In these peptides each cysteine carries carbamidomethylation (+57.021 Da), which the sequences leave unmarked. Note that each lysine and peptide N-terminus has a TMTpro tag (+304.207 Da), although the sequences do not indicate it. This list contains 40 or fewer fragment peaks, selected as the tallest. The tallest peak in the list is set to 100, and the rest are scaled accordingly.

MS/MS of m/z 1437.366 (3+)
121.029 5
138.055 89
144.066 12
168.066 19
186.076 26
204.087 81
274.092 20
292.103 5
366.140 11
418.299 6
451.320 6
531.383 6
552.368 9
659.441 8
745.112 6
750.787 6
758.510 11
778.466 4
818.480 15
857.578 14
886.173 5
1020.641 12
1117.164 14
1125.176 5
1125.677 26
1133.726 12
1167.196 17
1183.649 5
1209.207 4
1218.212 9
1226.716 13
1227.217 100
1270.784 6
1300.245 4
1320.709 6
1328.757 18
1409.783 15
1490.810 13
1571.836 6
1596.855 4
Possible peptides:
1. LLQVVYLHSNN[Glycan:HexNAc4Hex5Fuc1NeuAc1]ITK (90%)
Mods: an N-glycan of composition HexNAc4Hex5Fuc1NeuAc1 on N11 | Monoisotopic mass: 4309.0742 Da | Intensity explained: 86% | Cleavages seen: 10 of 13 | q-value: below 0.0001 | Species: Homo sapiens
Ion assignments:
Y1²⁺ 1227.217
HexNAc fragment 138.055
HexNAc 204.087
Y0²⁺ 1125.677
HexNAc-H2O 186.076
NeuAc-H2O 274.092
HexNAc-2H2O 168.066
Y2²⁺ 1328.757
Y3²⁺ 1409.783
Y1³⁺ 818.480
b5 857.578
Y4²⁺ 1490.810
b7 1133.726
HexNAc fragment 144.066
b6 1020.641
b4 758.510
HexHexNAc 366.140
y2 552.368
b3 659.441
Y0³⁺ 750.787
b1 418.299
b8 1270.784
y1 451.320
Y5²⁺ 1571.836
b2 531.383
NeuAc 292.103
Y2³⁺ 886.173
Y1+Fuc²⁺ 1300.245

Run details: Taxon: Homo sapiens. Experimental condition: material: aortic valve leaflet; extract: guanidine HCl extract, glycopeptide enriched (HILIC-Z); multiplexed groups: control valve, noncalcified and calcified regions of diseased valve, pooled reference. Enzymatic digestion was performed using trypsin. Peptides were fragmented with HCD and the spectra were recorded on Orbitrap Ascend.